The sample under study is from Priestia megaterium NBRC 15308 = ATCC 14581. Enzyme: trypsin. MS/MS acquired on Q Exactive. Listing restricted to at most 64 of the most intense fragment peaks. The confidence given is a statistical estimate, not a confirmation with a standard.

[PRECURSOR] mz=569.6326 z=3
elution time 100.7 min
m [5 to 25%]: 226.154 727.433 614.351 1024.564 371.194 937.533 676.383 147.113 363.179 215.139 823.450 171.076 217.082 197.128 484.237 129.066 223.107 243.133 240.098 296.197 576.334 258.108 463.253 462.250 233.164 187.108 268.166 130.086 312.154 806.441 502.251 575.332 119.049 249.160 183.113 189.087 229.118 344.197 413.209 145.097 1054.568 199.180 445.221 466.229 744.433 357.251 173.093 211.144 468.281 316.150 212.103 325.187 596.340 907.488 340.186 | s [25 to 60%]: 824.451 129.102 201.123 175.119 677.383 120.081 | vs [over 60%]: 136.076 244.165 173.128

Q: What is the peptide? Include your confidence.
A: TDLTAIDSYLEQIPK [high, 99%]

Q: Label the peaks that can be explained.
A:
y1-H2O 129.102
y1-NH3 130.086
Y immonium 136.076
y1 147.113
a2 189.087
b2 217.082
y2-H2O 226.154
y2 244.165
b3-H2O 312.154
internal-IDS 316.150
y3 357.251
internal-LEQ 371.194
y4-NH3 468.281
b5-H2O 484.237
b5 502.251
y5-H2O 596.340
y5 614.351
y6 727.433
Probable second peptide in the scan: ISIFTLVGMR, charge 2, m/z 568.83; its peaks: y1 175.119, b2 201.123, y3 363.179, y4 462.250, y5 575.332, y6 676.383, y7 823.450